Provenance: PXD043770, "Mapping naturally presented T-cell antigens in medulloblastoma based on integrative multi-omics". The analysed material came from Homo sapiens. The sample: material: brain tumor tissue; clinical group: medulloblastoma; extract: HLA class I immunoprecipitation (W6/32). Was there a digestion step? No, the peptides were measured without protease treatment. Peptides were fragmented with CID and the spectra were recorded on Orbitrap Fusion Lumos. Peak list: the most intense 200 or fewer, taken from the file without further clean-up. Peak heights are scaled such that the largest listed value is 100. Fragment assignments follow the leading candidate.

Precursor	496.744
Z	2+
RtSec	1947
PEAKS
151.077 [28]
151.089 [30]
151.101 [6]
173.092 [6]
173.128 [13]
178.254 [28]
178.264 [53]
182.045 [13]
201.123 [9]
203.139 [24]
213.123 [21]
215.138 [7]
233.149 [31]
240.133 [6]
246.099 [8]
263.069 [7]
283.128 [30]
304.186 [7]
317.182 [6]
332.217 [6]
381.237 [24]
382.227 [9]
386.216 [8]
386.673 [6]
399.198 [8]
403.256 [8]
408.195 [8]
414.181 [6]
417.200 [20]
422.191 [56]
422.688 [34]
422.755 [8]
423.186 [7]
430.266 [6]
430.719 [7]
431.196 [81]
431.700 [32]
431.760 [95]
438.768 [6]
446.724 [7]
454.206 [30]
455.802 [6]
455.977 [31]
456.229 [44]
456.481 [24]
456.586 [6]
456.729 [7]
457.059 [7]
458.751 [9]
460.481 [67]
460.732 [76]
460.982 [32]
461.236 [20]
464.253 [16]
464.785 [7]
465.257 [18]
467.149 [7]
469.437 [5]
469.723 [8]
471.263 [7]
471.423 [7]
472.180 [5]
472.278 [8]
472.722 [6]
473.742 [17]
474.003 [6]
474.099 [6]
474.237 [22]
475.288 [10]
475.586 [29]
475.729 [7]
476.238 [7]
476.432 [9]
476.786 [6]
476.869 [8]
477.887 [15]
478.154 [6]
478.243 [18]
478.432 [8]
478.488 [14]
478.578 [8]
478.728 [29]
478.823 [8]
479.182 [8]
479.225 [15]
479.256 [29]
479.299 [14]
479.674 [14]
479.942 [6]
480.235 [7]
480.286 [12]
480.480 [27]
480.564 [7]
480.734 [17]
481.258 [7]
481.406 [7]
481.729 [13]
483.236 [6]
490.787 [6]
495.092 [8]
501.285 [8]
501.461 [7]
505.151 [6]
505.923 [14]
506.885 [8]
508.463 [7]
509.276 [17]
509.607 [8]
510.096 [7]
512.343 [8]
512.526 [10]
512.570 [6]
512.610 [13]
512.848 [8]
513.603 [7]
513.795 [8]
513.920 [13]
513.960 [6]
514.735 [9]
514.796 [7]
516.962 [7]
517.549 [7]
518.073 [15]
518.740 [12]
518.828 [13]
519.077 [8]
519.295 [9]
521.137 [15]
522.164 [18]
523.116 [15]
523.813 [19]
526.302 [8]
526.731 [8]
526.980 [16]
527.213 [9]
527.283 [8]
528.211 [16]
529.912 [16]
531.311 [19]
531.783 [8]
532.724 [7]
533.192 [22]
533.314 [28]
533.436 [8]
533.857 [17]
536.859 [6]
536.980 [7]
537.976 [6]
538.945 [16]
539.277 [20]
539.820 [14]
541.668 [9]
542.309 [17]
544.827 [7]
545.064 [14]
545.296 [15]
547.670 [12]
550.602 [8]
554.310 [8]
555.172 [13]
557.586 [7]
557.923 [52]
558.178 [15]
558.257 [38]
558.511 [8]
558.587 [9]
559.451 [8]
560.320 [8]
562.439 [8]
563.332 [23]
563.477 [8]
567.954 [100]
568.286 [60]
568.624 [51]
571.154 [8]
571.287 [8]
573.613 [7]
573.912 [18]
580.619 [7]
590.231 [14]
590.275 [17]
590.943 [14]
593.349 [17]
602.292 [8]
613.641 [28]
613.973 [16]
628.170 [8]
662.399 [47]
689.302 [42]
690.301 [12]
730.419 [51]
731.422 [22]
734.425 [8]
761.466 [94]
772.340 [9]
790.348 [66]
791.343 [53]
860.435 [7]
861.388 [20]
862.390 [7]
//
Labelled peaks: 203.139 (y2 +AL), 304.186 (y3 +T), 403.256 (y4 +V), 730.419 (y7 +GNR), 263.069 (b2 +DM[Oxidation]), 590.231 (b5 +GNR), 689.302 (b6 +V), 790.348 (b7 +T), 861.388 (b8 +A), 431.196 (b8²⁺), 860.435 (y8-NH3), 430.719 (y8-NH3²⁺), 772.340 (b7-H2O), 386.673 (b7-H2O²⁺), 422.191 (b8-H2O²⁺), 422.688 (b8-NH3²⁺), 423.186 (b8-NH3²⁺ 13C), 431.700 (b8²⁺ 13C), 690.301 (b6 13C), 731.422 (y7 13C), 862.390 (b8 13C)
Likeliest peptide: DM[Oxidation]GNRVTAL (confidence 99%)
Modified residues: oxidation on M2; Formula: C39H69N13O15S; Theoretical neutral mass: 991.4757 Da; Protein's organism: Homo sapiens